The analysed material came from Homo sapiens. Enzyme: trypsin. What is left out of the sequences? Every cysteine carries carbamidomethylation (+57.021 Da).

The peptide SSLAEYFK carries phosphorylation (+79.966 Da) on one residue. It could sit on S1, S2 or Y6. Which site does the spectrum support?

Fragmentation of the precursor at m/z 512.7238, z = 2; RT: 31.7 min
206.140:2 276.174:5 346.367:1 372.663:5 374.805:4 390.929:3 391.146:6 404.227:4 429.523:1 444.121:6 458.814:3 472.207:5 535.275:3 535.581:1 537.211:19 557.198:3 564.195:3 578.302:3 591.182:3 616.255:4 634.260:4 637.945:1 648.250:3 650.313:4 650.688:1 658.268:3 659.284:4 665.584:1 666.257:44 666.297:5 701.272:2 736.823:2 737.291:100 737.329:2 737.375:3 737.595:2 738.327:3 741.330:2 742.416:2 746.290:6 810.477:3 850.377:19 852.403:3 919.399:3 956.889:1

Position of the modification: Y6. Written out: SSLAEY[Phospho]FK. When tested against y3 at 537.211, y4 at 666.257 and y5 at 737.291, the placement at Y6 holds and the placement at S2 does not. The ion evidence from y3 at 537.211, y4 at 666.257 and y5 at 737.291 matches a modified Y6 and not a modification on S1.

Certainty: 99%
Peak identities:
y5	737.29
y4	666.26
y3	537.21
y6	850.38
int(LAEY[Phospho])	557.20
int(AEY[Phospho]F)	591.18
y4-H2O	648.25
y7-H2O	919.40